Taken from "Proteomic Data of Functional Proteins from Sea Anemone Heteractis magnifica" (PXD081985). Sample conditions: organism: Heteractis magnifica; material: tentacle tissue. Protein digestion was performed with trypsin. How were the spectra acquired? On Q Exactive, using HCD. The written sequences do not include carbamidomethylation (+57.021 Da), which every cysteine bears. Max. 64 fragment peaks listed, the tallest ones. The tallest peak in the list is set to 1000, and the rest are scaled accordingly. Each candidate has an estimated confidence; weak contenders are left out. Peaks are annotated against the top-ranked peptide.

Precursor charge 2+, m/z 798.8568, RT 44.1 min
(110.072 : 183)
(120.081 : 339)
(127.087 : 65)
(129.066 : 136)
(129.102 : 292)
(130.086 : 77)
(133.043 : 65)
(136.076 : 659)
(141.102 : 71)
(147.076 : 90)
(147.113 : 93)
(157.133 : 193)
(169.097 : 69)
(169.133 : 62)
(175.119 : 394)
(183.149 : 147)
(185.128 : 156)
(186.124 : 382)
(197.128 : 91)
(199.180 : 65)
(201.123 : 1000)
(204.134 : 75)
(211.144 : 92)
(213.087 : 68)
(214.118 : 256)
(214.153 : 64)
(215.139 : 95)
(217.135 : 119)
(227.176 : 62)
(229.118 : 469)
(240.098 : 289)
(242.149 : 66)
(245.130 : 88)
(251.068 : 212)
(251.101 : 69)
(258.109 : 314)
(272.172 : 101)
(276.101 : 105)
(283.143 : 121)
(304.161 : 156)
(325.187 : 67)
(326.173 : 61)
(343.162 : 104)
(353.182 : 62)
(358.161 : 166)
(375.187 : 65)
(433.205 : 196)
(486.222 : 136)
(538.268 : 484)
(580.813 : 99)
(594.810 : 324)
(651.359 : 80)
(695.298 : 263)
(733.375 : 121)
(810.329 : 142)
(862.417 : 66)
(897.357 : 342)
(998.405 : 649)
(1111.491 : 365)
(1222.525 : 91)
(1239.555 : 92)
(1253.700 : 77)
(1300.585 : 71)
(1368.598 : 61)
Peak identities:
imm F: 120.08
y1+: 175.12
internal LT-H2O: 197.13
a2+: 201.12
internal QL-CO: 214.15
internal LT: 215.14
b2+: 229.12
internal EQ-H2O: 240.10
internal QL: 242.15
internal EQ: 258.11
y2+: 304.16
b3+: 358.16
y3+: 433.21
b4+: 486.22
y5+: 695.30
y6+: 810.33
y7+: 897.36
y8+: 998.41
y9+: 1111.49
y10-NH3+: 1222.53
y10+: 1239.56
y11+: 1368.60
Proposed peptide: DIEQLTSDFDEER (99%)
Mods: none
Theoretical neutral mass: 1595.6951 Da
Matched intensity: 50%
Backbone bonds with an ion: 10 of 12
Neutral mass: 1595.699 Da